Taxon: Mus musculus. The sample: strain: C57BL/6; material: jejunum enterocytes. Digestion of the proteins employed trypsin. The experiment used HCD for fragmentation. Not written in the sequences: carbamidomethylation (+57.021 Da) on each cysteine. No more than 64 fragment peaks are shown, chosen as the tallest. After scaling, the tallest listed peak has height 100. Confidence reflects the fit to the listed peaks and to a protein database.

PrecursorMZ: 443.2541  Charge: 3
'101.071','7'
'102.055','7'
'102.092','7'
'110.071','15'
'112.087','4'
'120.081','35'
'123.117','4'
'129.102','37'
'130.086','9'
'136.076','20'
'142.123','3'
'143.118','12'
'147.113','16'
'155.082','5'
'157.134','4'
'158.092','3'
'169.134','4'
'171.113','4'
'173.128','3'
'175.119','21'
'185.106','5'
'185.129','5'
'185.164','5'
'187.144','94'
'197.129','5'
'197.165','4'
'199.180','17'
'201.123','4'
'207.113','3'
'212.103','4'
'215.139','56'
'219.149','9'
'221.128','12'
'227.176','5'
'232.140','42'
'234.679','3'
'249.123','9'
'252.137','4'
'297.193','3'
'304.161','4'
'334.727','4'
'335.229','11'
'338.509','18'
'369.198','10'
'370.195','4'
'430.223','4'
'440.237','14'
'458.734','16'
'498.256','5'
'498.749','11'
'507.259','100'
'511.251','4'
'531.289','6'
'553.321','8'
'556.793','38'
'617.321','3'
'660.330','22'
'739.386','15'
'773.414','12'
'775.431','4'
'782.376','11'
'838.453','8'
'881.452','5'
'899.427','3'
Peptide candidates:
- KLTFVGELAHGR (confidence 99%)
PTMs: none; Calculated monoisotopic mass: 1326.7408 Da; Explained intensity: 23%; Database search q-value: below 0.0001; Species: Mus musculus; Residues the ladder does not order: K1-F4, G6-E7
Assignments:
'101.071','7' [?]
'102.055','7' [imm E]
'102.092','7' [?]
'110.071','15' [imm H]
'112.087','4' [imm R-NH3]
'120.081','35' [imm F]
'123.117','4' [?]
'129.102','37' [?]
'130.086','9' [?]
'136.076','20' [?]
'142.123','3' [?]
'143.118','12' [?]
'147.113','16' [?]
'155.082','5' [?]
'157.134','4' [?]
'158.092','3' [y1-NH3]
'169.134','4' [?]
'171.113','4' [?]
'173.128','3' [?]
'175.119','21' [y1]
'185.106','5' [y3++]
'185.129','5' [?]
'185.164','5' [?]
'187.144','94' [?]
'197.129','5' [?]
'197.165','4' [?]
'199.180','17' [?]
'201.123','4' [?]
'207.113','3' [?]
'212.103','4' [?]
'215.139','56' [?]
'219.149','9' [?]
'221.128','12' [?]
'227.176','5' [?]
'232.140','42' [y2]
'234.679','3' [?]
'249.123','9' [?]
'252.137','4' [?]
'297.193','3' [?]
'304.161','4' [?]
'334.727','4' [?]
'335.229','11' [?]
'338.509','18' [?]
'369.198','10' [y3]
'370.195','4' [y7++]
'430.223','4' [?]
'440.237','14' [y4]
'458.734','16' [?]
'498.256','5' [?]
'498.749','11' [?]
'507.259','100' [?]
'511.251','4' [?]
'531.289','6' [?]
'553.321','8' [y5]
'556.793','38' [?]
'617.321','3' [?]
'660.330','22' [?]
'739.386','15' [y7]
'773.414','12' [?]
'775.431','4' [b7]
'782.376','11' [?]
'838.453','8' [y8]
'881.452','5' [?]
'899.427','3' [?]